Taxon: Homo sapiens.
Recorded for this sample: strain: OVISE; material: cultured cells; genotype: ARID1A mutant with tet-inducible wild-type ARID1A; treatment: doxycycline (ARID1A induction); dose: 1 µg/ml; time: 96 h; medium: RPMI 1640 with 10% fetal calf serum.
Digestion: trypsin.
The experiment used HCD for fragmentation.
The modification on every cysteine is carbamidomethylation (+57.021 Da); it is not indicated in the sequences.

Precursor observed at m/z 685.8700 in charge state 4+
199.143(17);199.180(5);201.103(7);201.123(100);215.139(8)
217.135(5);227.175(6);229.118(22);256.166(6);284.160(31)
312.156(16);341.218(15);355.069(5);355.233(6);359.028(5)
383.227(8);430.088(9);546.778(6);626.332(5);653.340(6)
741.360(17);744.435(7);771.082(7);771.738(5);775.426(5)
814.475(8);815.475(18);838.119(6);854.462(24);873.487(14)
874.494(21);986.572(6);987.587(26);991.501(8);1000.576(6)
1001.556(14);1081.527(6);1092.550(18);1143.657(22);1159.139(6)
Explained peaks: 626.332 y5 | 741.360 y6 +D | 991.501 y8 +HL | 1092.550 y9 +T | 546.778 y9^2 | 771.082 y19^3 | 229.118 b2 +DL | 1081.527 b9 | 312.156 b3-H2O | 201.123 a2 | 199.180 internal LL-CO | 215.139 internal LT | 227.175 internal LL | 355.233 internal QLL
Candidate: DLTVLCHLEQLLLVTHLDLSHNR picked at isotope +1
Estimated confidence: 0.85
Alternative assignments: none in contention
Mods: only the fixed ones | Formula: C120H199N35O36S | Explained intensity: 43% | Backbone bonds with an ion: 7 of 22 | Neutral mass: 2739.451 Da (M+1 peak)